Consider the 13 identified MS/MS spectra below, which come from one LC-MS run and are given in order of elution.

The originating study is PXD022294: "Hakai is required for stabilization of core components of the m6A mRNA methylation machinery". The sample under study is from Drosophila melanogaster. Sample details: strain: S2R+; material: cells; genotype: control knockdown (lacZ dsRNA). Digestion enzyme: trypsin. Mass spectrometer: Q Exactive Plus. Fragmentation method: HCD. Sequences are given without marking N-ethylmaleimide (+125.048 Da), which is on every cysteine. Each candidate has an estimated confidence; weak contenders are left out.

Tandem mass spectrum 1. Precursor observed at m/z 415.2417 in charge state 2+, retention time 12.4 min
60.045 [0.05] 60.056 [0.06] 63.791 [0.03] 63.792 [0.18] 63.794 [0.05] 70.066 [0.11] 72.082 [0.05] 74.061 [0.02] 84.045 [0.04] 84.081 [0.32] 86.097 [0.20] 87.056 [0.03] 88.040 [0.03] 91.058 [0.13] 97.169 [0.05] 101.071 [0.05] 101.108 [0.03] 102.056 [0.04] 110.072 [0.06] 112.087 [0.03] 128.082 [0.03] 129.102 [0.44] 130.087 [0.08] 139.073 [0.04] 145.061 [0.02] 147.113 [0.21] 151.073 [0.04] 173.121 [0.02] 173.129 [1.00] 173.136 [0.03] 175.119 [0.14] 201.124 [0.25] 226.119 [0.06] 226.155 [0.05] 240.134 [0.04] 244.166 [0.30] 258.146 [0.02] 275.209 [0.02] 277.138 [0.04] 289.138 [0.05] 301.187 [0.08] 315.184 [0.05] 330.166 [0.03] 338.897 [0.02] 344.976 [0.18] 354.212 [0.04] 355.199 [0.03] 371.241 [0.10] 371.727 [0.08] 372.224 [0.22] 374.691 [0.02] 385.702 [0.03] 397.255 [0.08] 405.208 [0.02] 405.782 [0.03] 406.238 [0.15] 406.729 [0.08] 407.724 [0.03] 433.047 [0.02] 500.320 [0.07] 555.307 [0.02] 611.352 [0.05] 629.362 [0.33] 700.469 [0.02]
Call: SIEKPQK
P(correct): 0.99
Chemical formula: C36H64N10O12 | Protein's organism: Drosophila melanogaster | Precursor neutral mass: 828.469 Da
Labelled peaks: 147.113 (y1), 372.224 (y3), 500.320 (y4), 629.362 (y5), 315.184 (y5++), 371.727 (y6++), 201.124 (b2), 330.166 (b3), 129.102 (y1-H2O), 130.087 (y1-NH3), 258.146 (y2-NH3), 354.212 (y3-H2O), 355.199 (y3-NH3), 611.352 (y5-H2O), 60.045 (a1), 173.129 (a2), 406.238 (precursor-H2O++), 406.729 (precursor-NH3++), 226.119 (PQ internal), 226.155 (KP internal), 70.066 (imm P), 84.045 (imm E-H2O), 84.081 (imm K-NH3), 86.097 (imm L/I), 101.071 (imm Q), 101.108 (imm K), 102.056 (imm E)

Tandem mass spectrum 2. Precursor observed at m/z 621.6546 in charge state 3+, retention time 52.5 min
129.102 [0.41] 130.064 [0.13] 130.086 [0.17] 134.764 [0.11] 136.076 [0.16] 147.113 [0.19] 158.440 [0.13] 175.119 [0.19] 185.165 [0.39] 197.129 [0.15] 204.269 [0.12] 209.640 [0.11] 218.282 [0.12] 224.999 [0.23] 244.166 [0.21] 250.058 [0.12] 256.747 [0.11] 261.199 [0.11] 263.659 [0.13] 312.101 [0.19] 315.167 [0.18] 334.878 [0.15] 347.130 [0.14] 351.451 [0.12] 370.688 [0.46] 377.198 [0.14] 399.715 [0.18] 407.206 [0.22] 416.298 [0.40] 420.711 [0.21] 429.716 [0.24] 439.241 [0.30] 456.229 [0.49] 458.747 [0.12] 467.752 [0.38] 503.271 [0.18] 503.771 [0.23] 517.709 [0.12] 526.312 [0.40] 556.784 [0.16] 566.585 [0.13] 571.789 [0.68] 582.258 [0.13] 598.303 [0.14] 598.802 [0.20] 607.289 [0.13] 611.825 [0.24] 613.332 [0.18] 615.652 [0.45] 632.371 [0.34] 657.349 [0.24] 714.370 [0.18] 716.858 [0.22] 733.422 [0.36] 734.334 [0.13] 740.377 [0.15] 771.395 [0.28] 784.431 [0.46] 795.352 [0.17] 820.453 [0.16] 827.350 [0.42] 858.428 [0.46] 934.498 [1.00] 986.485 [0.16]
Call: RQLQMGGSAGGSTTDIRK
P(correct): 0.99
Chemical formula: C74H131N27O27S | Precursor neutral mass: 1861.942 Da
Labelled peaks: 147.113 (y1), 416.298 (y3), 632.371 (y5), 733.422 (y6), 820.453 (y7), 439.241 (y8++), 934.498 (y9), 467.752 (y9++), 503.271 (y10++), 526.312 (b4), 263.659 (b4++), 657.349 (b5), 714.370 (b6), 771.395 (b7), 858.428 (b8), 429.716 (b8++), 986.485 (b10), 129.102 (y1-H2O), 130.086 (y1-NH3), 458.747 (y9-H2O++), 377.198 (b7-H2O++), 420.711 (b8-H2O++), 456.229 (b9-H2O++), 607.289 (b13-H2O++), 615.652 (precursor-H2O+++), 503.771 (y10++ isotope)

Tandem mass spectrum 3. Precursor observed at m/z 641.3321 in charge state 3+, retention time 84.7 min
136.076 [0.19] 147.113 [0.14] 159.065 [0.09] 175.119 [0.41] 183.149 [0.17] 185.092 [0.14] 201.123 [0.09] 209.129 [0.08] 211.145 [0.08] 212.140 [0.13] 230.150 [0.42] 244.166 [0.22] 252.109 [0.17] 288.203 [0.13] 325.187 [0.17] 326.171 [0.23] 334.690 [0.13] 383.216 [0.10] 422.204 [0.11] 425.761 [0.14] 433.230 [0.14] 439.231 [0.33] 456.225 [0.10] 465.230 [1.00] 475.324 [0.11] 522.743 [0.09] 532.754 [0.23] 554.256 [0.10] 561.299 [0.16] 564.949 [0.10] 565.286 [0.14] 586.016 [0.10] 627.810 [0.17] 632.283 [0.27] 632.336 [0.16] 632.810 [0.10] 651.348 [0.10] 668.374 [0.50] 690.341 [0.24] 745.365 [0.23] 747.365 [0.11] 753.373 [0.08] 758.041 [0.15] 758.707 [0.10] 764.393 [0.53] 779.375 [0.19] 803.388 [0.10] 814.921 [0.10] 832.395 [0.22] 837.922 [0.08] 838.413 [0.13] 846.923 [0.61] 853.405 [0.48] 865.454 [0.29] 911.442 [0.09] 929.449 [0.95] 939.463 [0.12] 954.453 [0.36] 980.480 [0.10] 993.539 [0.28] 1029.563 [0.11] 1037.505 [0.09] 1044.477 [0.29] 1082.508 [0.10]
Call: TKPLNNPLDPSLSNM(ox)HK
P(correct): 0.99
Chemical formula: C82H136N24O27S | Protein's organism: Drosophila melanogaster | Precursor neutral mass: 1920.974 Da
Labelled peaks: 147.113 (y1), 632.283 (y5), 745.365 (y6), 832.395 (y7), 929.449 (y8), 465.230 (y8++), 1044.477 (y9), 522.743 (y9++), 627.810 (y11++), 846.923 (y15++), 564.949 (y15+++), 230.150 (b2), 668.374 (b6), 334.690 (b6++), 383.216 (b7++), 993.539 (b9), 865.454 (y8-CH4SO), 911.442 (y8-H2O), 433.230 (y8-CH4SO++), 456.225 (y8-H2O++), 980.480 (y9-CH4SO), 814.921 (y15-CH4SO++), 837.922 (y15-H2O++), 838.413 (y15-NH3++), 212.140 (b2-H2O), 651.348 (b6-NH3), 183.149 (PL-CO internal), 185.092 (PS internal), 201.123 (SL internal), 211.145 (PL internal), 325.187 (PLN internal), 326.171 (PLD internal), 439.231 (PLNN internal), 565.286 (y15+++ isotope)

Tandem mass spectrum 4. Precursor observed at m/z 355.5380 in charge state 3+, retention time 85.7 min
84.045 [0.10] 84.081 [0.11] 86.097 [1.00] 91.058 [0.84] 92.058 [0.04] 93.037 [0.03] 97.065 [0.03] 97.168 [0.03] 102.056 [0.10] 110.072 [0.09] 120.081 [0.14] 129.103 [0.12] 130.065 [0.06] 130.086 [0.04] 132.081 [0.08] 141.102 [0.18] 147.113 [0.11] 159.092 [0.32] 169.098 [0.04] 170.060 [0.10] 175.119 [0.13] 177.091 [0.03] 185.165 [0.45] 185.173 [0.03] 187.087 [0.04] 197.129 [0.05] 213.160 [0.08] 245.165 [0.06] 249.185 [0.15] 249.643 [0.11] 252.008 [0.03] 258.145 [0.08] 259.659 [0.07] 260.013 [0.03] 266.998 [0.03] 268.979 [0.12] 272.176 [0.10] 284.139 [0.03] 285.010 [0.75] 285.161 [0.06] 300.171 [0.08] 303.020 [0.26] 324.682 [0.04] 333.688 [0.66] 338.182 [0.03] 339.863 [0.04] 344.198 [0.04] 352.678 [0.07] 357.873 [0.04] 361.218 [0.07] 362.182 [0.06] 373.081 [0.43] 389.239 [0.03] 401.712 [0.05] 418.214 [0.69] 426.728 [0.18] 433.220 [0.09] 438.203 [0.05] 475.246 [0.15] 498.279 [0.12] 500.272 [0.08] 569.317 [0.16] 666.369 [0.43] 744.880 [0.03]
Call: VLWPAHSVR
P(correct): 0.99
Chemical formula: C50H77N15O11 | Protein's organism: Drosophila melanogaster | Precursor neutral mass: 1063.592 Da
Labelled peaks: 175.119 (y1), 361.218 (y3), 498.279 (y4), 249.643 (y4++), 569.317 (y5), 285.161 (y5++), 666.369 (y6), 333.688 (y6++), 426.728 (y7++), 213.160 (b2), 324.682 (y6-H2O++), 418.214 (y7-NH3++), 185.165 (a2), 141.102 (PA-CO internal), 169.098 (PA internal), 272.176 (LW-CO internal), 284.139 (WP internal), 300.171 (LW internal), 86.097 (imm L/I), 110.072 (imm H), 159.092 (imm W)

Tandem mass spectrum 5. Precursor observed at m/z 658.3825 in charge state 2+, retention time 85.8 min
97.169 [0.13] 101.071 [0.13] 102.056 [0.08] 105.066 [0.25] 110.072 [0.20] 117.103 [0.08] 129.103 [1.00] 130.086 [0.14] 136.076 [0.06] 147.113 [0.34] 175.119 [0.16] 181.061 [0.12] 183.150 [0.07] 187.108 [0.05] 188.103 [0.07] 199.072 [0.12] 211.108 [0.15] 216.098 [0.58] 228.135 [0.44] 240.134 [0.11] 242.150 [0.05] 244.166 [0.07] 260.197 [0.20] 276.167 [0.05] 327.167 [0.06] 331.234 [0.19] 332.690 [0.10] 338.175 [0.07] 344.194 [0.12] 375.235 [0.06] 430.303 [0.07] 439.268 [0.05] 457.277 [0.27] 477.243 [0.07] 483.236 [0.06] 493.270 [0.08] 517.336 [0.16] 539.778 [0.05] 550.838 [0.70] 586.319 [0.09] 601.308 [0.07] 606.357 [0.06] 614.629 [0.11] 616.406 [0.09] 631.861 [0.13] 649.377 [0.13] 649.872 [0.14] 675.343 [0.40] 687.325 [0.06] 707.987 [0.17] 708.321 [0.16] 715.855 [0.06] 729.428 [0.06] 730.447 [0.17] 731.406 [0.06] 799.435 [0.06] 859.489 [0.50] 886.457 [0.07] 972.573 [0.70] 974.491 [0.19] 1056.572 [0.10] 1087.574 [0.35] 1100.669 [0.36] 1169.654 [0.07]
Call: SQKLENVSVALK
P(correct): 0.99
Chemical formula: C57H102N16O19 | Protein's organism: Drosophila melanogaster | Precursor neutral mass: 1314.750 Da
Labelled peaks: 147.113 (y1), 260.197 (y2), 331.234 (y3), 430.303 (y4), 517.336 (y5), 616.406 (y6), 730.447 (y7), 859.489 (y8), 972.573 (y9), 1100.669 (y10), 550.838 (y10++), 216.098 (b2), 344.194 (b3), 457.277 (b4), 586.319 (b5), 799.435 (b7), 886.457 (b8), 493.270 (b9++), 1056.572 (b10), 1169.654 (b11), 129.103 (y1-H2O), 130.086 (y1-NH3), 606.357 (y11-NH3++), 199.072 (b2-NH3), 327.167 (b3-NH3), 439.268 (b4-H2O), 188.103 (a2), 649.377 (precursor-H2O++), 649.872 (precursor-NH3++), 187.108 (VS internal), 101.071 (imm Q), 102.056 (imm E)

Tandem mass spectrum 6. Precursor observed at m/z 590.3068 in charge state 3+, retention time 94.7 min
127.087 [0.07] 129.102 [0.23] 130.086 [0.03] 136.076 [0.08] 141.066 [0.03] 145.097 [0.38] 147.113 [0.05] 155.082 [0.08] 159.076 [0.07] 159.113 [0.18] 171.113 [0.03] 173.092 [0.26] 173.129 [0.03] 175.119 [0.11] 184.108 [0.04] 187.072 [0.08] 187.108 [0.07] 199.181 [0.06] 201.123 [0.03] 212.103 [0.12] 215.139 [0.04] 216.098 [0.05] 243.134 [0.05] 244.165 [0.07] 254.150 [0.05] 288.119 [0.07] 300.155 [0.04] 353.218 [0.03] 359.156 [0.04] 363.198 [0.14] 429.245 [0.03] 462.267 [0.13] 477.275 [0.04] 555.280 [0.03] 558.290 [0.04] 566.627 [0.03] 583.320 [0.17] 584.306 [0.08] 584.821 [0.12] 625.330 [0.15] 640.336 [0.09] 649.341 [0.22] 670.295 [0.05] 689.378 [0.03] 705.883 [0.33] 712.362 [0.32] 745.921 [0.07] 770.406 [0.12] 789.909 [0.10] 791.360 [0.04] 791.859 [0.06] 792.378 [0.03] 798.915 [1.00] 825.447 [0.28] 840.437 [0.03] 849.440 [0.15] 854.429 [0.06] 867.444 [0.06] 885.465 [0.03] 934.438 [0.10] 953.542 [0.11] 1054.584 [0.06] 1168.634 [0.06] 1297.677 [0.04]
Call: ATGELENTKLSYVSTR
P(correct): 0.99
Chemical formula: C75H125N21O28 | Protein's organism: Drosophila melanogaster | Precursor neutral mass: 1767.899 Da
Labelled peaks: 175.119 (y1), 363.198 (y3), 462.267 (y4), 625.330 (y5), 712.362 (y6), 825.447 (y7), 953.542 (y8), 477.275 (y8++), 1054.584 (y9), 1168.634 (y10), 584.821 (y10++), 1297.677 (y11), 649.341 (y11++), 705.883 (y12++), 770.406 (y13++), 798.915 (y14++), 849.440 (y15++), 566.627 (y15+++), 173.092 (b2), 359.156 (b4), 640.336 (y11-H2O++), 789.909 (y14-H2O++), 840.437 (y15-H2O++), 155.082 (b2-H2O), 212.103 (b3-H2O), 145.097 (a2), 584.306 (precursor-H2O+++), 141.066 (TG-H2O internal), 159.076 (TG internal), 159.113 (VS-CO internal), 173.129 (LS-CO internal), 187.072 (GE internal), 187.108 (VS internal), 201.123 (LS internal), 215.139 (EL-CO internal), 216.098 (NT internal), 243.134 (EL internal), 288.119 (TGE internal), 300.155 (GEL internal), 136.076 (imm Y)

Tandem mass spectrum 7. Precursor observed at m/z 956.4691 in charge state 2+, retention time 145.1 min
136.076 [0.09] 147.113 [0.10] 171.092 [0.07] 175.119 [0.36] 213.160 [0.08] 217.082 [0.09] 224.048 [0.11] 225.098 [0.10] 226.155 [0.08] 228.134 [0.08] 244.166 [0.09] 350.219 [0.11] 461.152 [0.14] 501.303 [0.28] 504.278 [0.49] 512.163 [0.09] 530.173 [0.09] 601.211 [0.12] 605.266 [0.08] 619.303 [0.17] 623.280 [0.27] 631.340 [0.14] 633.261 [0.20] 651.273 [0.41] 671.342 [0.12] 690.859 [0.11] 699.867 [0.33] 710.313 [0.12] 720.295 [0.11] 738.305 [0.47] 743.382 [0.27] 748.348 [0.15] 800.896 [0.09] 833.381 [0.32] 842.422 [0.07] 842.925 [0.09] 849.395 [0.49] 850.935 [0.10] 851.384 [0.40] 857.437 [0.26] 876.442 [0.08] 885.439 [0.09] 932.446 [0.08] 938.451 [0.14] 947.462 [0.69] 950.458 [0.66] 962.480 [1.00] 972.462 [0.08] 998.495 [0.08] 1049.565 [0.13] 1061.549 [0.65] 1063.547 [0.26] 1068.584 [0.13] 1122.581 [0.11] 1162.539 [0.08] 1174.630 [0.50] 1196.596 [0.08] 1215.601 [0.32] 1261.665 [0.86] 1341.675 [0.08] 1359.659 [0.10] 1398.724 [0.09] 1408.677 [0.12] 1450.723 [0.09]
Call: (pyro)-QVTDSHSLVLTEDSLER
P(correct): 0.99
Chemical formula: C80H130N22O32 | Protein's organism: Drosophila melanogaster | Precursor neutral mass: 1910.924 Da
Labelled peaks: 175.119 (y1), 504.278 (y4), 619.303 (y5), 748.348 (y6), 849.395 (y7), 962.480 (y8), 1061.549 (y9), 1174.630 (y10), 1261.665 (y11), 631.340 (y11++), 1398.724 (y12), 699.867 (y12++), 743.382 (y13++), 800.896 (y14++), 651.273 (b6), 738.305 (b7), 851.384 (b8), 950.458 (b9), 1063.547 (b10), 690.859 (y12-H2O++), 842.422 (y15-H2O++), 633.261 (b6-H2O), 720.295 (b7-H2O), 833.381 (b8-H2O), 932.446 (b9-H2O), 623.280 (a6), 710.313 (a7), 947.462 (precursor-H2O++), 213.160 (LV internal), 217.082 (TD internal), 225.098 (SH internal), 842.925 (y15-H2O++ isotope)

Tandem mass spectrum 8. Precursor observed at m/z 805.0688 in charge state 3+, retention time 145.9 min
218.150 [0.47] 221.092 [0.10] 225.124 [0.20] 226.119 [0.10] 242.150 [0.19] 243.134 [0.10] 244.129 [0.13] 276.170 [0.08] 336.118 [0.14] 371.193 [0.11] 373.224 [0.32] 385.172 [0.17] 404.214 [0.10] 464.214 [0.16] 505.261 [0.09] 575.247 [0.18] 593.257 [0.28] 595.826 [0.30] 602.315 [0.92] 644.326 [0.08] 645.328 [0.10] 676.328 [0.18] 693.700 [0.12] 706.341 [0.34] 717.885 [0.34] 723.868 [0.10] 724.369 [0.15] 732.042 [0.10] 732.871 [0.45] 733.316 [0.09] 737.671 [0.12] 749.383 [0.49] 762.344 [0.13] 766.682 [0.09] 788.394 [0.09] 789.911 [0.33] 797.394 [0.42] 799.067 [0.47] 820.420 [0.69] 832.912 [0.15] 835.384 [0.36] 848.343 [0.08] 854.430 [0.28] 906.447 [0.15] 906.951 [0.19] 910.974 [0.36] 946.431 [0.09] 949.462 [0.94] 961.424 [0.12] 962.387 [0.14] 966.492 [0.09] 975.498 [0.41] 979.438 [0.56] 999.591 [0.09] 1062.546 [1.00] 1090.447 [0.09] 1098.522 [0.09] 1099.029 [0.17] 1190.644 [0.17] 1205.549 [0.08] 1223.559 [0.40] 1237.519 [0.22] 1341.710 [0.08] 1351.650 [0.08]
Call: YGDKEIEGSPFKLEAFPTGEAK
P(correct): 0.99
Chemical formula: C110H165N25O36 | Protein's organism: Drosophila melanogaster | Precursor neutral mass: 2412.185 Da
Labelled peaks: 218.150 (y2), 404.214 (y4), 505.261 (y5), 602.315 (y6), 749.383 (y7), 820.420 (y8), 949.462 (y9), 1062.546 (y10), 1190.644 (y11), 595.826 (y11++), 717.885 (y13++), 789.911 (y15++), 854.430 (y16++), 910.974 (y17++), 975.498 (y18++), 221.092 (b2), 336.118 (b3), 464.214 (b4), 593.257 (b5), 706.341 (b6), 835.384 (b7), 979.438 (b9), 1223.559 (b11), 1351.650 (b12), 676.328 (b12++), 732.871 (b13++), 797.394 (b14++), 832.912 (b15++), 906.447 (b16++), 1098.522 (b20++), 244.129 (y5-H2O++), 966.492 (y18-H2O++), 575.247 (b5-H2O), 961.424 (b9-H2O), 1205.549 (b11-H2O), 723.868 (b13-H2O++), 788.394 (b14-H2O++), 799.067 (precursor-H2O+++), 225.124 (EI-H2O internal), 243.134 (EI internal), 276.170 (FK internal), 373.224 (PFK internal), 385.172 (PTGE internal), 724.369 (b13-H2O++ isotope), 906.951 (b16++ isotope), 1099.029 (b20++ isotope)

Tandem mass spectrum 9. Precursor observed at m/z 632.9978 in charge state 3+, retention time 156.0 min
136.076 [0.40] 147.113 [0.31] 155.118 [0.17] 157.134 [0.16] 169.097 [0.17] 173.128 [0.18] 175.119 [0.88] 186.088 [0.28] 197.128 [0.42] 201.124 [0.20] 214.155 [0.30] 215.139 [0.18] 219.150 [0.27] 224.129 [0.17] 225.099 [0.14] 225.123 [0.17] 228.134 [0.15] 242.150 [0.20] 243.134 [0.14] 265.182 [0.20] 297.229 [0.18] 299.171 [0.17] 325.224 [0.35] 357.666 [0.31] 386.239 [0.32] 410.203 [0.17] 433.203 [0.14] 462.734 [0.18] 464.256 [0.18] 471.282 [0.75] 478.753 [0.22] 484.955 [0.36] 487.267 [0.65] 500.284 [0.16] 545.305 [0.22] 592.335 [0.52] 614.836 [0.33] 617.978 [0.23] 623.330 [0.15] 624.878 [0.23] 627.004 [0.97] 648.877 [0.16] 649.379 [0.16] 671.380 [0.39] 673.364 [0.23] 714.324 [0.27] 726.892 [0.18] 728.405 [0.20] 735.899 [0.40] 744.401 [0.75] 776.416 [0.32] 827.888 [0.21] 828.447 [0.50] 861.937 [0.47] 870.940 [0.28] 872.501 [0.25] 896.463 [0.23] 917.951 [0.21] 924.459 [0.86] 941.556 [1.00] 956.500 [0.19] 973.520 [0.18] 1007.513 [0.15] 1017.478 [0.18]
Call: CSERLPLPMSEVVRR
P(correct): 0.90
Chemical formula: C80H137N25O24S2 | Protein's organism: Drosophila melanogaster | Precursor neutral mass: 1895.972 Da
Labelled peaks: 175.119 (y1), 265.182 (y4++), 973.520 (y8), 487.267 (y8++), 592.335 (y10++), 648.877 (y11++), 484.955 (y12+++), 714.324 (b5), 357.666 (b5++), 924.459 (b7), 462.734 (b7++), 861.937 (b14++), 728.405 (y6-NH3), 956.500 (y8-NH3), 478.753 (y8-NH3++), 896.463 (a7), 649.379 (y11++ isotope)

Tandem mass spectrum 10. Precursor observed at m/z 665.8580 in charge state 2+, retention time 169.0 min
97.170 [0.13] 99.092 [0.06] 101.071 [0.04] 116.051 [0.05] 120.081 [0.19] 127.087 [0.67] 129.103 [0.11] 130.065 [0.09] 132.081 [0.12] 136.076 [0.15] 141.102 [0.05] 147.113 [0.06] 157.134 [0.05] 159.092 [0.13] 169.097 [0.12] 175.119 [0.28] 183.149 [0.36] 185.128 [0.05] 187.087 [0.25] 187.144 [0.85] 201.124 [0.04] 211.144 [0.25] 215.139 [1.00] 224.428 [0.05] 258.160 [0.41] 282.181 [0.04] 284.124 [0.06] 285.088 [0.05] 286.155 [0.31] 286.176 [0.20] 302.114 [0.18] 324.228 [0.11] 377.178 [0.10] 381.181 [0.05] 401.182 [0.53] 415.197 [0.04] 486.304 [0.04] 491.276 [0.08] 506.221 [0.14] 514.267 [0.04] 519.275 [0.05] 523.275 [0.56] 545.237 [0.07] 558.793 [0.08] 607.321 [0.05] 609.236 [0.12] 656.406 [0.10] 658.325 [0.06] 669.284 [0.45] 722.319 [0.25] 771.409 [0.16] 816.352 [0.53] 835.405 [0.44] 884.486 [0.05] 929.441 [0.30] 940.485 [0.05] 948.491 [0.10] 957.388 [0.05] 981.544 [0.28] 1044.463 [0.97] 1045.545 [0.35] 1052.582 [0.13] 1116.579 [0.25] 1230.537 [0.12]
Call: TLAPILICSM(ox)K
P(correct): 0.99
Chemical formula: C59H103N13O17S2 | Protein's organism: Drosophila melanogaster | Precursor neutral mass: 1329.701 Da
Labelled peaks: 147.113 (y1), 381.181 (y3), 609.236 (y4), 722.319 (y5), 835.405 (y6), 948.491 (y7), 1045.545 (y8), 523.275 (y8++), 1116.579 (y9), 558.793 (y9++), 215.139 (b2), 286.176 (b3), 129.103 (y1-H2O), 545.237 (y4-CH4SO), 658.325 (y5-CH4SO), 771.409 (y6-CH4SO), 884.486 (y7-CH4SO), 981.544 (y8-CH4SO), 491.276 (y8-CH4SO++), 514.267 (y8-H2O++), 1052.582 (y9-CH4SO), 187.144 (a2), 282.181 (LAP internal), 324.228 (PIL internal)
Likely co-fragmented peptide: VWDLFYESDR (2+), giving 175.119 (y1), 286.155 (b2), 377.178 (y3), 401.182 (b3), 506.221 (y4), 669.284 (y5), 816.352 (y6), 929.441 (y7), 1044.463 (y8), 1230.537 (y9)

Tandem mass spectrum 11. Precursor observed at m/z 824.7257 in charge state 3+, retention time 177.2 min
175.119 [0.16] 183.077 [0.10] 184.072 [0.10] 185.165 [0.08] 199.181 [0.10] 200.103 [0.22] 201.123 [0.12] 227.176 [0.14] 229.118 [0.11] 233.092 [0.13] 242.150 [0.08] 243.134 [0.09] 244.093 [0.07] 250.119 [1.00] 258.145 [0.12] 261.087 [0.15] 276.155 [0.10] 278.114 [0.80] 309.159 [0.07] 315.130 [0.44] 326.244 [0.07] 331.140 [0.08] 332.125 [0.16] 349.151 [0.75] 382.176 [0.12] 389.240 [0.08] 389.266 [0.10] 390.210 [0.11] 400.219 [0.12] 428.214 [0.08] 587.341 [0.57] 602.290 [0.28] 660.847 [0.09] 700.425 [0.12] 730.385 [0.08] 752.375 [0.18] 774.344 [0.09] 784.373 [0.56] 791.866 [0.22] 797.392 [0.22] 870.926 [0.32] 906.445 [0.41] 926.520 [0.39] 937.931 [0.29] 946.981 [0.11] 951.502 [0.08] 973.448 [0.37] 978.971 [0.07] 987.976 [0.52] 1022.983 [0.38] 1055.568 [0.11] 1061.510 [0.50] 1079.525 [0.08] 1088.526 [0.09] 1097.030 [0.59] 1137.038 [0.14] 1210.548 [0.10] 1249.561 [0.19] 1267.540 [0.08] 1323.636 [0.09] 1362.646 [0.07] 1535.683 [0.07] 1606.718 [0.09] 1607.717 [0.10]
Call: AQDIVAGCLNICYQKPDTNR
P(correct): 0.99
Chemical formula: C105H166N30O35S2 | Protein's organism: Drosophila melanogaster | Precursor neutral mass: 2471.155 Da
Labelled peaks: 175.119 (y1), 390.210 (y3), 602.290 (y5), 730.385 (y6), 1249.561 (y9), 1362.646 (y10), 937.931 (y14++), 973.448 (y15++), 1022.983 (y16++), 1079.525 (y17++), 1137.038 (y18++), 200.103 (b2), 315.130 (b3), 428.214 (b4), 183.077 (b2-NH3), 400.219 (a4)
Likely co-fragmented peptide: NYAFYAFGTDHQEPELPTIEK (3+), giving 276.155 (y2), 278.114 (b2), 349.151 (b3), 389.240 (y3), 587.341 (y5), 700.425 (y6), 926.520 (y8), 1055.568 (y9)

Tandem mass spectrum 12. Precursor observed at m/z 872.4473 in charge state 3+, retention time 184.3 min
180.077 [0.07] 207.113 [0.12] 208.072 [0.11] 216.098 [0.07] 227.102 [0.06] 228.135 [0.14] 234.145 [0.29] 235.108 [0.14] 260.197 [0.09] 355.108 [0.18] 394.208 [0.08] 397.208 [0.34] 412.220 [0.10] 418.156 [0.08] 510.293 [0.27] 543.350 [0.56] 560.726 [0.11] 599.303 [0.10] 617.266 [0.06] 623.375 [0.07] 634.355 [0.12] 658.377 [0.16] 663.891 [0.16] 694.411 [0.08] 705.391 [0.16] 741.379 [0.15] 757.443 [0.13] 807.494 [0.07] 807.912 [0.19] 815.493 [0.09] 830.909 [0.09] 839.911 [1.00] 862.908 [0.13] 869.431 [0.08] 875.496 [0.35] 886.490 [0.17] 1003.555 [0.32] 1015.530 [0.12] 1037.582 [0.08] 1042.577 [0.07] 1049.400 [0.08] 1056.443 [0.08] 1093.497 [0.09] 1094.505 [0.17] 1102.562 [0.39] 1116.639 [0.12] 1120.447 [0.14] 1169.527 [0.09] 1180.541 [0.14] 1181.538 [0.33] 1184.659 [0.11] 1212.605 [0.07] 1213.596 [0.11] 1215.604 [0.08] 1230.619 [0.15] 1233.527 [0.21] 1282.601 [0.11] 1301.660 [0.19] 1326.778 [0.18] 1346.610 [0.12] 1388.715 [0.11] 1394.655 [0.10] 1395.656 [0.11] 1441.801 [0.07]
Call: GGTPVGANSTLLM(ox)VAQSEEVDPSVIK
P(correct): 0.90
Chemical formula: C111H187N29O41S | Protein's organism: Drosophila melanogaster | Precursor neutral mass: 2614.320 Da
Labelled peaks: 260.197 (y2), 543.350 (y5), 658.377 (y6), 757.443 (y7), 886.490 (y8), 1015.530 (y9), 1102.562 (y10), 1230.619 (y11), 1301.660 (y12), 216.098 (b3), 412.220 (b5), 1215.604 (b13), 1212.605 (y11-H2O), 1213.596 (y11-NH3), 394.208 (b5-H2O), 228.135 (VGA internal)
Likely co-fragmented peptide: SSQDPLLQGLAGTLSTR (2+), giving 418.156 (b4), 634.355 (y6), 705.391 (y7), 741.379 (b7), 869.431 (b8), 875.496 (y9), 1003.555 (y10), 1116.639 (y11), 1326.778 (y13), 1441.801 (y14)

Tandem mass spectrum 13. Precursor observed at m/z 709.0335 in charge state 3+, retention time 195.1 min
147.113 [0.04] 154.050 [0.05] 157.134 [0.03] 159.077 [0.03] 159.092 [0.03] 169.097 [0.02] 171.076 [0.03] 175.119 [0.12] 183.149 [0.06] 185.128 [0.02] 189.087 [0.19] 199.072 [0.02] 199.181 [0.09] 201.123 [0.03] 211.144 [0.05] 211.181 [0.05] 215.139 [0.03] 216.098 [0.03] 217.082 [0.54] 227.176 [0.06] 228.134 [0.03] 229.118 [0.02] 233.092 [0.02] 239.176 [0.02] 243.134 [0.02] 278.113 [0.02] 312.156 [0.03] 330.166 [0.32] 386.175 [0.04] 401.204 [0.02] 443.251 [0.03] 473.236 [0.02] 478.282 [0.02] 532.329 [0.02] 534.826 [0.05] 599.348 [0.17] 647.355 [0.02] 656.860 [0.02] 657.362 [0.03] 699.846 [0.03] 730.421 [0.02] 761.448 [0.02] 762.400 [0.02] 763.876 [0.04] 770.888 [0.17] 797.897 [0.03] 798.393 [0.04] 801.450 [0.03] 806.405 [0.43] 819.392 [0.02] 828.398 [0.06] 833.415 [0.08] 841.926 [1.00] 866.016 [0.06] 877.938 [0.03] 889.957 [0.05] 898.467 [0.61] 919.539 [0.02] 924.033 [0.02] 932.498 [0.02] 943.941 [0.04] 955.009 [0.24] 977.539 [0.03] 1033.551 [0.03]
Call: SELLAACDELHFLNLRR
P(correct): 0.99
Chemical formula: C93H149N27O28S | Precursor neutral mass: 2124.079 Da
Labelled peaks: 175.119 (y1), 478.282 (y7++), 534.826 (y8++), 599.348 (y9++), 656.860 (y10++), 770.888 (y11++), 806.405 (y12++), 841.926 (y13++), 898.467 (y14++), 955.009 (y15++), 217.082 (b2), 330.166 (b3), 443.251 (b4), 797.897 (y12-NH3++), 833.415 (y13-NH3++), 889.957 (y14-NH3++), 199.072 (b2-H2O), 312.156 (b3-H2O), 189.087 (a2), 157.134 (LA-CO internal), 185.128 (LA internal), 199.181 (LL-CO internal), 215.139 (EL-CO internal), 227.176 (LL internal), 228.134 (LN internal), 243.134 (EL internal), 657.362 (y10++ isotope), 798.393 (y12-NH3++ isotope)